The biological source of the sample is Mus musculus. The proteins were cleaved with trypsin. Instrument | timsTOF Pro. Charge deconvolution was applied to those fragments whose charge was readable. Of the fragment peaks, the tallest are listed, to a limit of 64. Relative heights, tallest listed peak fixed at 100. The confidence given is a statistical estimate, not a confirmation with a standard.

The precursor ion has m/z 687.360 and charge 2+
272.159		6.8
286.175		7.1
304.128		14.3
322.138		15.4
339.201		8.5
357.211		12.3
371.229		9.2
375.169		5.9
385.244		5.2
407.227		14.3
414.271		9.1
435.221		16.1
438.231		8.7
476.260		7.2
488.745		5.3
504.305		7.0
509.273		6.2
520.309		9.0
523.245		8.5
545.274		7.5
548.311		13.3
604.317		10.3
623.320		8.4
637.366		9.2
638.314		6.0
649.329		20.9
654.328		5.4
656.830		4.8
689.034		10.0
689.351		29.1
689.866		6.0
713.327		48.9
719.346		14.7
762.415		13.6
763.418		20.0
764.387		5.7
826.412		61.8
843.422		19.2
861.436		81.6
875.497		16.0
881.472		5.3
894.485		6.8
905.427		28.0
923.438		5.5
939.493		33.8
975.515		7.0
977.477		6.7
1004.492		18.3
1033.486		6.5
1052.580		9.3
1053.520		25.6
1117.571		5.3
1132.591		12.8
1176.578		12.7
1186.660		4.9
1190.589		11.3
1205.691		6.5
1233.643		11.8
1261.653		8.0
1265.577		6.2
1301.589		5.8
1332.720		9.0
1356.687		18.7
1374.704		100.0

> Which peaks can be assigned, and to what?
- 438.23: y4
- 509.27: y5
- 713.33: y7
- 826.41: y8
- 939.49: y9
- 1052.58: y10
- 322.14: b3
- 435.22: b4
- 548.31: b5
- 649.33: y7-CH4SO
- 762.42: y8-CH4SO
- 875.50: y9-CH4SO
- 304.13: b3-H2O
- 407.23: a4
- 520.31: a5
- 272.16: SAL internal
- 385.24: SALI internal

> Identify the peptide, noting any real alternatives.
YSALIIGM[Oxidation]AYGAK
Estimated probability: 99%

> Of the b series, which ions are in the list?
b3, b4 and b5.

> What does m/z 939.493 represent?
The ion y9 gives the peak at m/z 939.493; it corresponds to the last 9 residues (IIGMAYGAK), charge 1+.

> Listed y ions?
y4, y5, y7, y8, y9 and y10.

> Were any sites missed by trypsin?
It has none.